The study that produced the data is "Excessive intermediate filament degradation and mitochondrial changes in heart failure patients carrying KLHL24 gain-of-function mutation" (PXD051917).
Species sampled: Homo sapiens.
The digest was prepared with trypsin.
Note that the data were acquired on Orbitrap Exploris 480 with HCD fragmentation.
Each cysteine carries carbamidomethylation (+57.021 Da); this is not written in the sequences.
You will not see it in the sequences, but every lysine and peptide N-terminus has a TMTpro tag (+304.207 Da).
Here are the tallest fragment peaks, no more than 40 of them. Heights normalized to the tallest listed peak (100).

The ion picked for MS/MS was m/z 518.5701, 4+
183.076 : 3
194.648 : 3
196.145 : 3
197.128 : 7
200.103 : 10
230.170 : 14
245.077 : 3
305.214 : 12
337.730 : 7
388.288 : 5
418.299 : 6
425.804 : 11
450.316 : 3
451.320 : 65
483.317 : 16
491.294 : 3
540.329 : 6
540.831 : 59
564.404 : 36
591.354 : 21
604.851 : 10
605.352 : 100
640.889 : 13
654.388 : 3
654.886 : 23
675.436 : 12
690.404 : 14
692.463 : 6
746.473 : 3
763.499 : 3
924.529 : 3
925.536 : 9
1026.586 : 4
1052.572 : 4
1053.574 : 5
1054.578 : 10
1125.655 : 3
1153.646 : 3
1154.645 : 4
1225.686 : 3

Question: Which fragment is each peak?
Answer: y1 +K = 451.320 | y2 +L = 564.404 | y3 +Q = 692.463 | y4 +A = 763.499 | b1 +L = 418.299 | b2²⁺ +K = 425.804 | b3²⁺ +D = 483.317 | b4²⁺ +D = 540.831 | b5²⁺ +E = 605.352 | b6²⁺ +V = 654.886 | b7²⁺ +A = 690.404 | y3-NH3 = 675.436 | y4-NH3 = 746.473 | int(AQ) = 200.103 | int(DE) = 245.077 | tag ion = 305.214

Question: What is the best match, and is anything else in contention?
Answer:
1) LKDDEVAQLK 99%